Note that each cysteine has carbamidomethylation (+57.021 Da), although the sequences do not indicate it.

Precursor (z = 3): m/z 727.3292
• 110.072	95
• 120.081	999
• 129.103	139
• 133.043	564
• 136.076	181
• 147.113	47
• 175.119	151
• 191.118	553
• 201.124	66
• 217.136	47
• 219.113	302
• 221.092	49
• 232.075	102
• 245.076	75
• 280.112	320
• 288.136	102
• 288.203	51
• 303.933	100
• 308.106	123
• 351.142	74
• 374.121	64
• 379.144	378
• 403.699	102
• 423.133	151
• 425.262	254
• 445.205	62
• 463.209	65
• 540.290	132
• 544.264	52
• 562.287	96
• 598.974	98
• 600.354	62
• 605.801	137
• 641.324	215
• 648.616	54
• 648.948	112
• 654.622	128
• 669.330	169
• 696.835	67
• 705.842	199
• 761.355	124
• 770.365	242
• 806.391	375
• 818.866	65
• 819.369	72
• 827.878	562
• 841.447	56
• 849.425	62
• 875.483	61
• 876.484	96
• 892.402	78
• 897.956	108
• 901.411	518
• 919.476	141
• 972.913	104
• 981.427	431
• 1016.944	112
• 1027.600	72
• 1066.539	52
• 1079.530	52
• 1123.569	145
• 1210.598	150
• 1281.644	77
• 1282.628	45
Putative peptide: FACFDEEASGFIHEDHLR (strong)
Mods: only the fixed ones; Precursor error: +10.5 ppm; Intensity explained: 82%; Backbone bonds with an ion: 17 of 17; Species: Mus musculus; Termini: one end was not made by the enzyme; Residues the ladder does not order: none
Labelled peaks:
m/z 110.072: immonium H
m/z 120.081: immonium F
m/z 133.043: immonium C(cam)
m/z 175.119: y1
m/z 191.118: a2
m/z 219.113: b2
m/z 232.075: AC internal
m/z 245.076: DE internal
m/z 280.112: CF-CO internal
m/z 288.203: y2
m/z 308.106: CF internal
m/z 374.121: DEE internal
m/z 379.144: b3
m/z 403.699: y6++
m/z 423.133: CFD internal
m/z 425.262: y3
m/z 540.290: y4
m/z 562.287: y9++
m/z 605.801: y10++
m/z 641.324: y11++
m/z 654.622: y16+++
m/z 669.330: y5
m/z 696.835: y12-H2O++
m/z 705.842: y12++
m/z 761.355: y13-H2O++
m/z 770.365: y13++
m/z 806.391: y6
m/z 818.866: y14-H2O++
m/z 819.369: y14-NH3++
m/z 827.878: y14++
m/z 892.402: y15-H2O++
m/z 901.411: y15++
m/z 919.476: y7
m/z 972.913: y16-NH3++
m/z 981.427: y16++
m/z 1016.944: y17++
m/z 1066.539: y8
m/z 1123.569: y9
m/z 1210.598: y10
m/z 1281.644: y11

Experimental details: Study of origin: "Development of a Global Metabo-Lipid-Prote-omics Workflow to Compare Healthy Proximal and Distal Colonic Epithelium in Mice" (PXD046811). Sample species: Mus musculus. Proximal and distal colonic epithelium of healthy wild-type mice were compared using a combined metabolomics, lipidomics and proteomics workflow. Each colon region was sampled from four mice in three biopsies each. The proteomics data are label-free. Sample conditions: genotype: wild type; health: healthy. Digestion enzyme: trypsin. Run on Q Exactive HF-X, fragmented with HCD.